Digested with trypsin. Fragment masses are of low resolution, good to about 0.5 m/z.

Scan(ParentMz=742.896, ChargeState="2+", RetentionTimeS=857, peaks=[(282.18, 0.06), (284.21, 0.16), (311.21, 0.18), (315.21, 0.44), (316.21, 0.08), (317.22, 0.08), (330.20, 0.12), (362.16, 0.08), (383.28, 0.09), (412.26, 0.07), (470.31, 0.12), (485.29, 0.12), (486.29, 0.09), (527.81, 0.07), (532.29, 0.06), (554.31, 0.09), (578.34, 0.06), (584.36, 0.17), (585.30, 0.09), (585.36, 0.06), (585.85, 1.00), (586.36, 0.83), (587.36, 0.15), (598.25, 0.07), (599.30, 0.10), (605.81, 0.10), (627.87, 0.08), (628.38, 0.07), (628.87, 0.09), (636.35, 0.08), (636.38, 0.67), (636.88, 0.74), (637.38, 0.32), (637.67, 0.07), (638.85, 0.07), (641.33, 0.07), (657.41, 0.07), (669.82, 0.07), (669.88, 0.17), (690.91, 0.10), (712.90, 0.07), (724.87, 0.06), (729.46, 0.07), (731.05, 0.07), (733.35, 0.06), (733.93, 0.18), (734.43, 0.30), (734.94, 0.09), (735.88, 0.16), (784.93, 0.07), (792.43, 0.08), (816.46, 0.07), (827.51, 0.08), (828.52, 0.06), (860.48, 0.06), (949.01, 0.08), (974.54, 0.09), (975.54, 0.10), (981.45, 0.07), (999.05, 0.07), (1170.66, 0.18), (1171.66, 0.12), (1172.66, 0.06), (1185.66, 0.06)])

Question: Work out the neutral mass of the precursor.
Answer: M = (m/z − 1.00728) × 2 = 1483.777 Da.

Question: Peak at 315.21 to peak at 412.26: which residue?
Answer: The gap comes to 97.05. The residue that fits is proline (P), residue mass 97.05.

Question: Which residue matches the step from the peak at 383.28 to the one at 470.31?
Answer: Gap 87.03: serine (S), residue mass 87.03.

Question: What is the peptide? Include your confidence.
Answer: NVTPVNYLNSVHK
Match probability: 0.99

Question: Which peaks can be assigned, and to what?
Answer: {"284.21": "y2", "383.28": "y3", "470.31": "y4", "584.36": "y5", "860.48": "y7", "974.54": "y8", "1170.66": "y10", "585.85": "y10^2", "636.38": "y11^2", "315.21": "b3", "412.26": "b4", "669.88": "b12^2", "733.93": "precursor-H2O^2", "1171.66": "y10 13C"}